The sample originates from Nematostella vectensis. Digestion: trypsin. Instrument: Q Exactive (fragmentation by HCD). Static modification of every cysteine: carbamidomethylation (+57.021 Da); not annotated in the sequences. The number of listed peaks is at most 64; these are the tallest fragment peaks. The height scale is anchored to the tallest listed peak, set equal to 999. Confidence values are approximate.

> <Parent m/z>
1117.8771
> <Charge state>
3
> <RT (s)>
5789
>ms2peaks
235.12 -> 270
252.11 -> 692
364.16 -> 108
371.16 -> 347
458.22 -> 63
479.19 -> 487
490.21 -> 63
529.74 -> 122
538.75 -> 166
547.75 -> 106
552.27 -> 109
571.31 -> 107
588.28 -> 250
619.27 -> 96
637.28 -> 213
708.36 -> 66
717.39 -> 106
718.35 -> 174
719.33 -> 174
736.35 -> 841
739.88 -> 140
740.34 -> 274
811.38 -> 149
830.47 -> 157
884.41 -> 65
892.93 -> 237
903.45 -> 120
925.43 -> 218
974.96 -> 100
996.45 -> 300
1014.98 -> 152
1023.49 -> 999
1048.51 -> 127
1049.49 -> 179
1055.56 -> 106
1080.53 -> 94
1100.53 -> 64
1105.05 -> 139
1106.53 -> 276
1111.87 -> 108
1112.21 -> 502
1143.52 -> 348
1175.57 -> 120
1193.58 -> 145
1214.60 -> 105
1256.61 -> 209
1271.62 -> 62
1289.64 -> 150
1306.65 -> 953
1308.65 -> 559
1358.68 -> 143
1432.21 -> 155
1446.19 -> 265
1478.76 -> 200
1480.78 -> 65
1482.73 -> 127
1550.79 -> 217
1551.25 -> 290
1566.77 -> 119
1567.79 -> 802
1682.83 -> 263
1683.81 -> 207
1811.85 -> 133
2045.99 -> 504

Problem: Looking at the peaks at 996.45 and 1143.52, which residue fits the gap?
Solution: That is a gap of 147.07, so it matches phenylalanine (F) (residue mass 147.07).

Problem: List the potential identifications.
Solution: HNHTFVPSSSVIPHEDPTLLFANAGMNQYK [0.99]

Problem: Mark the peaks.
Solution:
235.12: internal-PH
252.11: b2
364.16: internal-PHE
371.16: b3-H2O
458.22: internal-PSSSV
479.19: internal-PHED
490.21: b4
538.75: b10-H2O^2+
547.75: b10^2+
552.27: y4
571.31: internal-PSSSVI
588.28: b11-H2O^2+
619.27: b5-H2O
637.28: b5
708.36: a6
718.35: b6-H2O
719.33: b6-NH3
736.35: b6
740.34: y6
811.38: y7
884.41: b16-NH3^2+
892.93: b16^2+
925.43: y8
974.96: y17^2+
996.45: y9
1014.98: y18-NH3^2+
1023.49: y18^2+
1048.51: b19^2+
1105.05: b20^2+
1111.87: prec-H2O^3+
1112.21: prec-NH3^3+
1143.52: y10
1175.57: b11-H2O
1193.58: b11
1256.61: y11
1289.64: b12-NH3
1306.65: b12
1308.65: y24^2+
1550.79: y28^2+
1567.79: y14
1682.83: y15
1811.85: y16
2045.99: y18